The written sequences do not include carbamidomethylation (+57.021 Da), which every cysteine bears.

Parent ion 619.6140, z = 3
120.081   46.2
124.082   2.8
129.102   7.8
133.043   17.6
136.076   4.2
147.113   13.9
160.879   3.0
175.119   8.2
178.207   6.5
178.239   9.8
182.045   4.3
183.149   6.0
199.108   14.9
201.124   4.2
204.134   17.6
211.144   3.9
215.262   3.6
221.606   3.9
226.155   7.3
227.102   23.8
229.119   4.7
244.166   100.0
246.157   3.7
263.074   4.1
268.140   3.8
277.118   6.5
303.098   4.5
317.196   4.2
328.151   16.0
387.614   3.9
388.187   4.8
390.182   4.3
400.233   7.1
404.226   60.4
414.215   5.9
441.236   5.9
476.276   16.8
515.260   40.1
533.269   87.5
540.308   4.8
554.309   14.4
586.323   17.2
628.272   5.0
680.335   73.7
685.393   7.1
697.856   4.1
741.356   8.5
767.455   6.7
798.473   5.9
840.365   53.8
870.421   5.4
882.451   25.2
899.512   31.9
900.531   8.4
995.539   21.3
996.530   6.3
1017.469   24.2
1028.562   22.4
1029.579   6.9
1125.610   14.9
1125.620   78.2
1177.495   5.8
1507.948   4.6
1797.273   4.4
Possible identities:
1) LYHTPEFECFESAAR - 0.99
Molecular formula: C83H117N21O26S
Cleavages seen: 10 of 14
Source protein: Uncharacterized protein LOC113499326 isoform X1 (LOC113499326, A0A7E5W4K7)
Residues: 402-416
Assignments:
F immonium 120.081
C(cam) immonium 133.043
Y immonium 136.076
y1 175.119
internal TP 199.108
internal PE 227.102
y2 246.157
internal EF 277.118
y3 317.196
internal TPE 328.151
y4 404.226
b3 414.215
b4 515.260
y5 533.269
y6 680.335
b6 741.356
y7 840.365
b7-H2O 870.421
b8 1017.469
b9 1177.495

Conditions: Species listed for the study: Spodoptera frugiperda and Trichoplusia ni. Sample conditions: strain: High Five; material: cells; extract: tryptic peptides, high pH reversed-phase prefractionated; method: MaxQuant Andromeda peak list, HCD FTMS. Digestion: trypsin. These are deconvoluted peaks, so an ion of higher charge, the precursor included, can appear at its 1+ m/z.